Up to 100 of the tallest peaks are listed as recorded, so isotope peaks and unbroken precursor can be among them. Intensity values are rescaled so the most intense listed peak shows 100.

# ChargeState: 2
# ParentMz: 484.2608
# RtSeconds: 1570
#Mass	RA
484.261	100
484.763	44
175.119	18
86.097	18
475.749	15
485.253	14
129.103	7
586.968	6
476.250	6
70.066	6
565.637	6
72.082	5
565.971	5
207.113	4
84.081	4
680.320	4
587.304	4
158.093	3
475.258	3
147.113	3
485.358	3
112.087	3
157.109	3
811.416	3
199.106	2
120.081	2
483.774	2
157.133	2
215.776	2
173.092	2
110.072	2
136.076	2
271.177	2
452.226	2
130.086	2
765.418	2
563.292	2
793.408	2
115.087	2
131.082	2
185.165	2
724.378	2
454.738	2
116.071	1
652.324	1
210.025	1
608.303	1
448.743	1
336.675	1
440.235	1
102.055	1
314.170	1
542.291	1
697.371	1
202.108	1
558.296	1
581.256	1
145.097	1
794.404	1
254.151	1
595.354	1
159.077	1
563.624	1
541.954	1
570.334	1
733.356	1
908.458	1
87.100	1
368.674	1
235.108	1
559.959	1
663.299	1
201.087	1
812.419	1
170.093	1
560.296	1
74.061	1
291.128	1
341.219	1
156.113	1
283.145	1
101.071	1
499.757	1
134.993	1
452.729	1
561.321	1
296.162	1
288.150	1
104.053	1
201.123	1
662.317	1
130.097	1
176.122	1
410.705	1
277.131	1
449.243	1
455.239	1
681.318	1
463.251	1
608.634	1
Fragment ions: y1 +R (175.119); y4 +C[Propionamide]VL (561.321); y5 +Y (724.378); y6 +S (811.416); b4 (581.256); b4^2+ (291.128); b5 +V (680.320); b6 +L (793.408); y1-H2O (157.109); y1-NH3 (158.093); y2-NH3 (271.177); b5-H2O (662.317); b5-NH3 (663.299); a5 (652.324); parent-H2O^2+ (475.258); parent-NH3^2+ (475.749); parent^2+ (484.261); imm. V (72.082); imm. L/I (86.097); imm. R-NH3 (112.087); imm. Y (136.076); imm. L/I isotope (87.100); y1 isotope (176.122); parent-NH3^2+ isotope (476.250); parent^2+ isotope (484.763); b5 isotope (681.318); y6 isotope (812.419)
Best candidate: RSYC[Propionamide]VLR
Assignment confidence: strong
Modifications: propionamide on C4 | Molecular formula: C41H70N14O11S | Monoisotopic mass: 966.5069 Da | Precursor mass error: +0.1 ppm | Matched intensity: 63% | Bonds covered: 6 of 6 | Protein match: Small ribosomal subunit protein uS10c (rps10, D1J724) | Taxon: Ectocarpus siliculosus | Order taken from the database: none

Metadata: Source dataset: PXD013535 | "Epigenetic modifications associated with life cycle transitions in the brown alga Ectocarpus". The sample originates from Ectocarpus siliculosus. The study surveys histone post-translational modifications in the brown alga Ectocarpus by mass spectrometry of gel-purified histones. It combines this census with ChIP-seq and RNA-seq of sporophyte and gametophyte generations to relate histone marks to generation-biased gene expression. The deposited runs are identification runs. Recorded for this sample: strain: Ec32; material: histones from isolated nuclei; extract: acid-extracted histones, SDS-PAGE gel band, protease digest. Proteins were cut into peptides with trypsin. The peptide ions were fragmented by HCD; the mass spectrometer was Q Exactive HF-X.